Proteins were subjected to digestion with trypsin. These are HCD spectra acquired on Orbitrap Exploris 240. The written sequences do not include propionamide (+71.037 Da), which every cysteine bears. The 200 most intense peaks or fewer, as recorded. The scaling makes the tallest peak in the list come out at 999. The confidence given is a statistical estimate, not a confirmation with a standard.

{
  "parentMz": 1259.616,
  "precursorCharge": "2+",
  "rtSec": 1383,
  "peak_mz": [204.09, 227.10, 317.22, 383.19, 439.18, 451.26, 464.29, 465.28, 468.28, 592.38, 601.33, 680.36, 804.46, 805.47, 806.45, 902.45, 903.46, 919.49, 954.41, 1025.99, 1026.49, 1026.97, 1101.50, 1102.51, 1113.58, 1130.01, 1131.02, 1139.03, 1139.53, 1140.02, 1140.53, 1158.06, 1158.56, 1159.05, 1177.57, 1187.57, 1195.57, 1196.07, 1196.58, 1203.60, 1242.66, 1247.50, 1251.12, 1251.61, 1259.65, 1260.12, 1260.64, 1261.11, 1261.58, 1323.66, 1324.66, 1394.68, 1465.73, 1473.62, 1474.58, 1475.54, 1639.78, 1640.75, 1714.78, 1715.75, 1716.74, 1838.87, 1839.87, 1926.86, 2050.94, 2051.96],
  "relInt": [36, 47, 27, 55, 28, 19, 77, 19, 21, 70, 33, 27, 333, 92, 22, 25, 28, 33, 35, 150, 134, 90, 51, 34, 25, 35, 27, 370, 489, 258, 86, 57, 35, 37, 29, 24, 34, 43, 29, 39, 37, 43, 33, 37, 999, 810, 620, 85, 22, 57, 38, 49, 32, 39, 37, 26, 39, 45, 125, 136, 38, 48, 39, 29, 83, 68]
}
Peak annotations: 317.22: y3 +LGK, 464.29: y4 +F, 592.38: y5 +K, 804.46: y7 +PD, 919.49: y8 +D, 1323.66: y11 +FQE, 1394.68: y12 +A, 1465.73: y13 +A, 1639.78: y14 +C, 1838.87: y16 +AQ, 2050.94: y18 +PD, 1025.99: y18^2, 1139.03: y20^2 +PE, 468.28: b4, 680.36: b6 +PD, 1195.57: b11, 1714.78: b15, 1926.86: b17 +PD, 1101.50: b19^2 +KF, 1158.06: b20^2 +L, 902.45: y8-17, 1130.01: y20-18^2, 451.26: b4-17, 1177.57: b11-18, 1251.12: p-17^2, 227.10: internal PE, 439.18: internal PEPD, 601.33: internal PDKFL, 903.46: y8-17 13C, 1026.49: y18^2 13C, 1139.53: y20^2 13C, 1140.02: y20^2 13C2, 1140.53: y20^2 13C3, 1158.56: b20^2 13C, 1159.05: b20^2 13C2, 1324.66: y11 13C, 1839.87: y16 13C
Rank 1: LKPEPDAQCAAFQEDPDKFLGK
How sure: almost certain
Calculated mass: 2517.2210 Da
Matched intensity: 46%
Cleavages seen: 13 of 21